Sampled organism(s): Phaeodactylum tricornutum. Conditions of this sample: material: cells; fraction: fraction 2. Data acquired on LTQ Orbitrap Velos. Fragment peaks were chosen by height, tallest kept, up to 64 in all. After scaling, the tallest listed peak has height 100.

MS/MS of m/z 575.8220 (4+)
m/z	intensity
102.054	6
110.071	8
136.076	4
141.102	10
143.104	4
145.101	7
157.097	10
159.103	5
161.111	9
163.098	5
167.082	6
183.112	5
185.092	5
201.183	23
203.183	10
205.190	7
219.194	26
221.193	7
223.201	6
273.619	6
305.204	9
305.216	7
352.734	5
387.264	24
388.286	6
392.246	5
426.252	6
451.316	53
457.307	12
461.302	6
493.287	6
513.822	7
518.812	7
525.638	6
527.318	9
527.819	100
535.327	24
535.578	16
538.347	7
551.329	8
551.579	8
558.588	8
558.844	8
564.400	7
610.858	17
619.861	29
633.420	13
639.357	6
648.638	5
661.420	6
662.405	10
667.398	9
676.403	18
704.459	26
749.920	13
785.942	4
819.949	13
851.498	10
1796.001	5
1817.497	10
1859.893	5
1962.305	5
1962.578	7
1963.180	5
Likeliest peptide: (+304.21)-STEK(+304.21)PSLM(+15.99)AS(+79.97)LK(+304.21)
Reliability: 99%
Theoretical neutral mass: 2299.2627 Da; Share of listed intensity explained: 52%; Cleavages seen: 8 of 11; Precursor neutral mass: 2299.259 Da
Peak identities:
102.054	6	immonium E
110.071	8	unknown
136.076	4	unknown
141.102	10	unknown
143.104	4	unknown
145.101	7	unknown
157.097	10	PS-CO internal
159.103	5	unknown
161.111	9	unknown
163.098	5	unknown
167.082	6	PS-H2O internal
183.112	5	unknown
185.092	5	PS internal
201.183	23	unknown
203.183	10	unknown
205.190	7	unknown
219.194	26	unknown
221.193	7	unknown
223.201	6	unknown
273.619	6	unknown
305.204	9	unknown
305.216	7	intact tag
352.734	5	y4-H3PO4++
387.264	24	unknown
388.286	6	unknown
392.246	5	b1
426.252	6	y5-H3PO4++
451.316	53	y1
457.307	12	unknown
461.302	6	unknown
493.287	6	b2
513.822	7	unknown
518.812	7	b4-H2O++
525.638	6	unknown
527.318	9	unknown
527.819	100	b4++
535.327	24	unknown
535.578	16	unknown
538.347	7	unknown
551.329	8	precursor-H3PO4++++
551.579	8	precursor-H3PO4++++ isotope
558.588	8	unknown
558.844	8	unknown
564.400	7	y2
610.858	17	b6-H2O++
619.861	29	b6++
633.420	13	y3-H3PO4
639.357	6	unknown
648.638	5	unknown
661.420	6	unknown
662.405	10	unknown
667.398	9	b7-H2O++
676.403	18	b7++
704.459	26	y4-H3PO4
749.920	13	b8++
785.942	4	unknown
819.949	13	b10-H3PO4++
851.498	10	y5-H3PO4
1796.001	5	unknown
1817.497	10	unknown
1859.893	5	unknown
1962.305	5	unknown
1962.578	7	unknown
1963.180	5	unknown